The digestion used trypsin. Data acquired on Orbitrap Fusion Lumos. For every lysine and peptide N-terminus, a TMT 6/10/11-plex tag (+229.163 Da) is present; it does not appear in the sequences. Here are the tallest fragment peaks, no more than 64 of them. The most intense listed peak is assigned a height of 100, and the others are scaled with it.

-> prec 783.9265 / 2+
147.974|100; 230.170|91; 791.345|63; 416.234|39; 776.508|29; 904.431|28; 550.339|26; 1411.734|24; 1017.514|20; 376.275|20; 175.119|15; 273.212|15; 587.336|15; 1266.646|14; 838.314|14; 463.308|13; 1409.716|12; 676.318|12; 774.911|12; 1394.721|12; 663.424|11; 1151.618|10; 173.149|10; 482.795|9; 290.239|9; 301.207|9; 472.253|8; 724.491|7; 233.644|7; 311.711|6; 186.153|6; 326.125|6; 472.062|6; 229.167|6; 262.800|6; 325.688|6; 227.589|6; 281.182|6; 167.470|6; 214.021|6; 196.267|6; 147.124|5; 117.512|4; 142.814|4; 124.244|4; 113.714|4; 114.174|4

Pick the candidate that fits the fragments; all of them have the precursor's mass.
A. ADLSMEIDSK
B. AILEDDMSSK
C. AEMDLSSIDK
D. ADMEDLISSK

ADMEDLISSK, choice D.

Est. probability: 0.99
Peaks accounted for: cleaved tag 230.170, b5+ 791.345, b2+ 416.234, y5+ 776.508, b6+ 904.431, y3+ 550.339, b7+ 1017.514, y1+ 376.275, a1+ 273.212, y9+ 1266.646, y2+ 463.308, b4+ 676.318, y4+ 663.424, y8+ 1151.618, b1+ 301.207